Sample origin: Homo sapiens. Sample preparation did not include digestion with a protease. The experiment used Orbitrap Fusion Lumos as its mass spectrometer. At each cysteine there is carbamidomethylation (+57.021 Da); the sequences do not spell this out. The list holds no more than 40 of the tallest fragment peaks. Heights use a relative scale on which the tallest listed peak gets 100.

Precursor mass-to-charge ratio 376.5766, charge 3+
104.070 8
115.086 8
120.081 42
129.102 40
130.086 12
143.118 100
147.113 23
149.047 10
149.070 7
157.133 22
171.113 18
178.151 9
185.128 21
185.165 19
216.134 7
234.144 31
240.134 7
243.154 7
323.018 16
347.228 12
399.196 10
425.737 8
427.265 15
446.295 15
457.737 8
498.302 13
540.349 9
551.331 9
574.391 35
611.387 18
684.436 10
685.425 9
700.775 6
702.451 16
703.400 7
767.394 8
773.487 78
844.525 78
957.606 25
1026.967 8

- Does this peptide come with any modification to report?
  Modifications to report: none.

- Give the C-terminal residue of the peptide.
  It is lysine (K).

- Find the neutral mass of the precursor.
  1126.708 Da, calculated as (m/z − 1.00728) × 3.

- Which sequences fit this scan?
  GLLAAQKVISK
Estimated confidence: very high
Close rivals: -

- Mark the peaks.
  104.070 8 unassigned
115.086 8 unassigned
120.081 42 unassigned
129.102 40 y(1)-H2O
130.086 12 y(1)-NH3
143.118 100 a(2)
147.113 23 y(1)
149.047 10 unassigned
149.070 7 unassigned
157.133 22 int(LA-CO)
171.113 18 b(2)
178.151 9 unassigned
185.128 21 int(LA)
185.165 19 unassigned
216.134 7 y(2)-H2O
234.144 31 y(2)
240.134 7 unassigned
243.154 7 unassigned
323.018 16 unassigned
347.228 12 y(3)
399.196 10 unassigned
425.737 8 unassigned
427.265 15 int(AQKV)
446.295 15 y(4)
457.737 8 unassigned
498.302 13 unassigned
540.349 9 unassigned
551.331 9 unassigned
574.391 35 y(5)
611.387 18 unassigned
684.436 10 y(6)-H2O
685.425 9 y(6)-NH3
700.775 6 unassigned
702.451 16 y(6)
703.400 7 unassigned
767.394 8 unassigned
773.487 78 y(7)
844.525 78 y(8)
957.606 25 y(9)
1026.967 8 unassigned

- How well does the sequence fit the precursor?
  Against the calculated m/z of 376.5764, the error is +0.5 ppm.

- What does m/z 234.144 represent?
  m/z 234.144, ion y(2), the last 2 residues (SK), charge 1+.

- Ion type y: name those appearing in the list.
  y1, y2, y3, y4, y5, y6, y7, y8 and y9.